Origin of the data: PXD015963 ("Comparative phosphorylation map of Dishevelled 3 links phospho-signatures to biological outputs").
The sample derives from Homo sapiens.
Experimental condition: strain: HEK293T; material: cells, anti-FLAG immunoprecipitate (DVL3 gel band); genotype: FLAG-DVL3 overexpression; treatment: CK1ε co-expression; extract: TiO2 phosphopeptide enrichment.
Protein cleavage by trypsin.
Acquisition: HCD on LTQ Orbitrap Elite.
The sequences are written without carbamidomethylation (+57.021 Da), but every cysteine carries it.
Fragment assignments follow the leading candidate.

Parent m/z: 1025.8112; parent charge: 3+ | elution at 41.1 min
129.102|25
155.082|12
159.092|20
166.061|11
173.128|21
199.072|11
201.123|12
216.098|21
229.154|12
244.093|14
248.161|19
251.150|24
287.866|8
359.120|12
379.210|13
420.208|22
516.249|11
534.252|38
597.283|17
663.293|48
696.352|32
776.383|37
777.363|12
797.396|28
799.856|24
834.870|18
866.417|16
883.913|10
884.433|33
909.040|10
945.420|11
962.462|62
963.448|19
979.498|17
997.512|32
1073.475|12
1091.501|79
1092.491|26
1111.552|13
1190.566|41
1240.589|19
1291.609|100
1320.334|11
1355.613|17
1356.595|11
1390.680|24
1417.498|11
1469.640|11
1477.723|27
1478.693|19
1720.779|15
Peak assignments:
y2 +TK	248.161
y4 +GD	420.208
y5 +N	534.252
y6 +E	663.293
y7 +I	776.383
y8 +W	962.462
y9 +E	1091.501
y10 +V	1190.566
y11 +T	1291.609
y12 +V	1390.680
y13 +S	1477.723
y15 +NE	1720.779
b2 +IH	251.150
b3 +Q	379.210
b5 +AM(+15.99)	597.283
b6 +V	696.352
b7 +T	797.396
b8 +S	884.433
b9 +L	997.512
b10 +N	1111.552
b11 +E	1240.589
b12 +D	1355.613
b13 +N	1469.640
b14 2+ +E	799.856
y1-H2O	129.102
y5-H2O	516.249
y8-NH3	945.420
y9-H2O	1073.475
b8-H2O	866.417
b9-H2O	979.498
b15-NH3 2+	834.870
b16-H2O 2+	883.913
internal VT-CO	173.128
internal VT	201.123
internal NE-CO	216.098
internal NE	244.093
internal NED	359.120
imm W	159.092
Call: IHQAM(+15.99)VTSLNEDNESVTVEWIENGDTK
Certainty: very high
Molecular formula: C129H203N35O50S; Error: -0.7 ppm; Bond coverage: 22 of 26; Source protein: Kinesin-like protein KIF2A (KIF2A, O00139); Protein's organism: Homo sapiens; Observed mass: 3074.412 Da; Order taken from the database: I1-H2, A4-M5, G24-D25, T26-K27